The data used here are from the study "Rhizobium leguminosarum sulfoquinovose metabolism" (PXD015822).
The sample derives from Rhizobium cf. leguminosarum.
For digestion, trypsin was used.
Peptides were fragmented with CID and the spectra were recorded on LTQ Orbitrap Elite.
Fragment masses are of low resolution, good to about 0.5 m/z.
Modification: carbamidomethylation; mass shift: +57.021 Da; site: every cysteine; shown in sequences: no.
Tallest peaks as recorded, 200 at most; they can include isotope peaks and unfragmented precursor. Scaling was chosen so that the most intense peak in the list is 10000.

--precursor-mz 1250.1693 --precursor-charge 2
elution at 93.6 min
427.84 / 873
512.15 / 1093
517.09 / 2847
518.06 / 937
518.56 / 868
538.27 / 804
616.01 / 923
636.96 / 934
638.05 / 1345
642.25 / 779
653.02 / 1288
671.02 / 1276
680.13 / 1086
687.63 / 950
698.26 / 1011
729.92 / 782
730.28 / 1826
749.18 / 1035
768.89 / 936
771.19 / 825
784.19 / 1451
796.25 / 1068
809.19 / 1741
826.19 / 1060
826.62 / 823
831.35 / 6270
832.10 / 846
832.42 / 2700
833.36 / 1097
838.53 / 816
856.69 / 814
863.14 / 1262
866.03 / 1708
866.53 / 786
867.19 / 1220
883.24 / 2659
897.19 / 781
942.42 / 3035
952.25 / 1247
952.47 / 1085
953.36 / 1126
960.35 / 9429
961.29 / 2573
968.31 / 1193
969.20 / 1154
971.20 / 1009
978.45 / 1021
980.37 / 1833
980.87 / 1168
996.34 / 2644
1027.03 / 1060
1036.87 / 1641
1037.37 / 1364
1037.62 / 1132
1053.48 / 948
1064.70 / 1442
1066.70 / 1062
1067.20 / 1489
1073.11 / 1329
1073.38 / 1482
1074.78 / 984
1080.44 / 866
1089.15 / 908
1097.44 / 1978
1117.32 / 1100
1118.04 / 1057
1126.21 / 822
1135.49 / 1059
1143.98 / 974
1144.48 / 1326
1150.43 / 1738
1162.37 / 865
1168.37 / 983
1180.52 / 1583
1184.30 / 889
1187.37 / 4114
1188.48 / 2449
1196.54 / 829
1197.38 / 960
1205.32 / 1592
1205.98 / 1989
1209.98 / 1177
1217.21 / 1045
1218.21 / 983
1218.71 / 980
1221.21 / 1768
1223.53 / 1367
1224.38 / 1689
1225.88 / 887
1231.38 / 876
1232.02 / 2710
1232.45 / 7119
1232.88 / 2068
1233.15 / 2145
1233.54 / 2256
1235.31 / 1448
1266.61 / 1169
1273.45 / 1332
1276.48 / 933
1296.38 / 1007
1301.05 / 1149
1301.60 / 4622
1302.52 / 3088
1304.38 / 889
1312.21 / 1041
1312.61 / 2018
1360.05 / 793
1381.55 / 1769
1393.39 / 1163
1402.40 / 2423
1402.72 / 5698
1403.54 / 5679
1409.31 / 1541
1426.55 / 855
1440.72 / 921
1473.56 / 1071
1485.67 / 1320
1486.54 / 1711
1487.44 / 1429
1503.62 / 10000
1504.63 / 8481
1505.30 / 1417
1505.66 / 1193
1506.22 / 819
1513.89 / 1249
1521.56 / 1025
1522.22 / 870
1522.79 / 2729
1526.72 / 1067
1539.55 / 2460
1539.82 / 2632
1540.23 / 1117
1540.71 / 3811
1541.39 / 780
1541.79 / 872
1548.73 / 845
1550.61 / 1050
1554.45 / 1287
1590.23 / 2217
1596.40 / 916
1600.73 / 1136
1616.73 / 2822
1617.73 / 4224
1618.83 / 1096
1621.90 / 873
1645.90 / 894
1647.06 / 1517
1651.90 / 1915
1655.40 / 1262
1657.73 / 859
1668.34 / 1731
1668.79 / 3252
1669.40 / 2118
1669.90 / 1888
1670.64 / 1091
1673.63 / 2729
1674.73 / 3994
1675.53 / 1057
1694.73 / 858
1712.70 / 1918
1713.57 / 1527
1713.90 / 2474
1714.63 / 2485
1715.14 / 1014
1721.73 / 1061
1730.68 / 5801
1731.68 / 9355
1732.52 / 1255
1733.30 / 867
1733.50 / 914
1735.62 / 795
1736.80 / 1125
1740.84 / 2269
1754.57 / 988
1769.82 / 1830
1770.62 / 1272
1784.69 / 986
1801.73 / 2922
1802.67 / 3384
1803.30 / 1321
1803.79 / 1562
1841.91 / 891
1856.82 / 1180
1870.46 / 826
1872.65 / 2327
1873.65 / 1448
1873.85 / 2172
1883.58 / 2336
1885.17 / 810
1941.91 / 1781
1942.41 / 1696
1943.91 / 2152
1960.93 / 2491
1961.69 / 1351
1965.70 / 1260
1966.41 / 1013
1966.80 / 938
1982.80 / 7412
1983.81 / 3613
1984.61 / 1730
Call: VLDVISAAGGLTTNNIETNVTLQR
Chance of being right: 0.99
Alternative assignments: none in contention
Theoretical neutral mass: 2498.3340 Da
Error: -4.0 ppm
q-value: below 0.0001
Labelled peaks: 517.09 y4 | 730.28 y6 | 831.35 y7 | 960.35 y8 | 1073.38 y9 | 1187.37 y10 | 1301.60 y11 | 1402.72 y12 | 1503.62 y13 | 1616.73 y14 | 1673.63 y15 | 1730.68 y16 | 1801.73 y17 | 698.26 b7 | 826.19 b9 | 883.24 b10 | 996.34 b11 | 1097.44 b12 | 1312.61 b14 | 1426.55 b15 | 1539.82 b16 | 1668.79 b17 | 1769.82 b18 | 1982.80 b20 | 978.45 b11-H2O | 1180.52 b13-H2O | 512.15 a5 | 518.06 y4 iso1 | 961.29 y8 iso1 | 1188.48 y10 iso1 | 1302.52 y11 iso1 | 1403.54 y12 iso1 | 1504.63 y13 iso1 | 1802.67 y17 iso1 | 1983.81 b20 iso1